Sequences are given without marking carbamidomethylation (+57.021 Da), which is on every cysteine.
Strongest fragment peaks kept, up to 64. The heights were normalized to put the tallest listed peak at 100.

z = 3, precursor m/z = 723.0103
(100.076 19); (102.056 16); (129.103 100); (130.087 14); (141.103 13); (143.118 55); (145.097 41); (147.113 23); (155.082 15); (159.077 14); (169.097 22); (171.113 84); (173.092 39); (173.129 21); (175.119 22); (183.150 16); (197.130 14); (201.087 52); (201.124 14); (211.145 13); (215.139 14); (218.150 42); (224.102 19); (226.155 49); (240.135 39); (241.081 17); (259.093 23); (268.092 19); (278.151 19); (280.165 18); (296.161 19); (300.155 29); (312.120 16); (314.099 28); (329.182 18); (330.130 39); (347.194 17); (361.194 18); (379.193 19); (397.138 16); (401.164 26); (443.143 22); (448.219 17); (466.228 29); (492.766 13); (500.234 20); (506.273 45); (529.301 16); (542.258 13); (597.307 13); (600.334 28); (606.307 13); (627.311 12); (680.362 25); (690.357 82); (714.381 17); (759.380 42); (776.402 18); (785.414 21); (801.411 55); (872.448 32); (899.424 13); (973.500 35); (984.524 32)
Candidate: VAEEAPPTTSLTASNAS[Phospho]LEAK
Reliability: 0.98
Modified residues: phosphorylation on S17 | Calculated mass: 2166.0093 Da | Neutral mass: 2166.009 Da
Ions assigned: immonium E = 102.056 | y1-H2O = 129.103 | y1-NH3 = 130.087 | a2 = 143.118 | y1 = 147.113 | b2 = 171.113 | y2-NH3 = 201.124 | y2 = 218.150 | internal PPT-H2O = 278.151 | internal PPT = 296.161 | b3 = 300.155 | internal AEE-H2O = 312.120 | y3-H2O = 329.182 | internal AEE = 330.130 | y3 = 347.194 | internal AEEA = 401.164 | b5 = 500.234 | y5-H3PO4 = 529.301 | y6-H3PO4 = 600.334 | precursor-H3PO4+++ = 690.357 | y7-H3PO4 = 714.381 | y16-H3PO4++ = 785.414 | y8-H3PO4 = 801.411 | y9-H3PO4 = 872.448 | y10-H3PO4 = 973.500

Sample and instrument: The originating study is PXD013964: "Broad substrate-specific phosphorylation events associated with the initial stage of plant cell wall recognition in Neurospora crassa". The sample was taken from Neurospora crassa. Spectrometer: Q Exactive.